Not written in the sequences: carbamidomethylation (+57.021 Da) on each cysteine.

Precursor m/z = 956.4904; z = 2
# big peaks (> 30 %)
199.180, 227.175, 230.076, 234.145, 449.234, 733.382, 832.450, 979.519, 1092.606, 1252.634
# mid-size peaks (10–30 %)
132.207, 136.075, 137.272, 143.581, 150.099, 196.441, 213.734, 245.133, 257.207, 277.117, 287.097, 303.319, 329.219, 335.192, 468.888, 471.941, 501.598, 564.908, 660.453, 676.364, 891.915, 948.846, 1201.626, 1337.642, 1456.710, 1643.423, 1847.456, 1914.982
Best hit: LINDGFCLFVGNLNTSK (0.90)
Calculated monoisotopic mass: 1910.9560 Da
Precursor error: +5.3 ppm
Matched intensity: 58%
Cleavages seen: 11 of 16
From protein: Nucleolin-like (LOC115573135, A0A671XDQ5)
Species: Sparus aurata
Order not fixed by the main ion series: N3-D4, G5-F6, N12-L13, S16-K17
Annotation: y8 832.450 | y7 733.382 | y9 979.519 | y11 1252.634 | a2 199.180 | y4 449.234 | b2 227.175 | y10 1092.606 | int ND 230.076 | y2 234.145 | y3 335.192 | y13 1456.710 | y6 676.364 | int NDG 287.097

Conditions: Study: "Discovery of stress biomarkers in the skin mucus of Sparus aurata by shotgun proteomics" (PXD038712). The sample under study is from Sparus aurata. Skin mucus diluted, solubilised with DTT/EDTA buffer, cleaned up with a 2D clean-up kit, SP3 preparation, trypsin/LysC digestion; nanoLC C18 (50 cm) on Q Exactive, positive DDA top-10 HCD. The sample: material: skin mucus; treatment: hypoxia. Proteins were proteolysed with trypsin. The instrument in this experiment was Q Exactive.